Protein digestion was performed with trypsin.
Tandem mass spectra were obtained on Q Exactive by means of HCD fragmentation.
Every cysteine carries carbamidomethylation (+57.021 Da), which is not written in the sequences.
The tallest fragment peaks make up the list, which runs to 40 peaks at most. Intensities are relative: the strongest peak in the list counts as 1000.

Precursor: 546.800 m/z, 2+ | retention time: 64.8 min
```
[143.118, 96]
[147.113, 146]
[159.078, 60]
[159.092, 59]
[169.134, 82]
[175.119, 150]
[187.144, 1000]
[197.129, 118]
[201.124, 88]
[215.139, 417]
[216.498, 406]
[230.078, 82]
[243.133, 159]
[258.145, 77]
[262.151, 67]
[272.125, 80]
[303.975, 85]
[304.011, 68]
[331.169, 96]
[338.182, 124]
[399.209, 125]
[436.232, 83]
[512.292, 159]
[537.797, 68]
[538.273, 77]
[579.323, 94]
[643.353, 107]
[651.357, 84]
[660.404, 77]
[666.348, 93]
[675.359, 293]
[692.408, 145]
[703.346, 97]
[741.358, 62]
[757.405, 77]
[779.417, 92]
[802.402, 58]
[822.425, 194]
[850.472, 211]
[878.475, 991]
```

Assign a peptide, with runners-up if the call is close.
LEALDYLQK (prob. 0.99)

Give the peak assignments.
147.11 [y1]; 215.14 [a2]; 243.13 [b2]; 258.15 [y2-NH3]; 537.80 [parent-H2O 2+]; 666.35 [y5]; 779.42 [y6]; 850.47 [y7]

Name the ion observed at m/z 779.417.
The signal at m/z 779.417 is annotated y6: the last 6 residues (LDYLQK), charge 1+.

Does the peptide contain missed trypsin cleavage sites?
None were missed.

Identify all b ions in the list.
b2.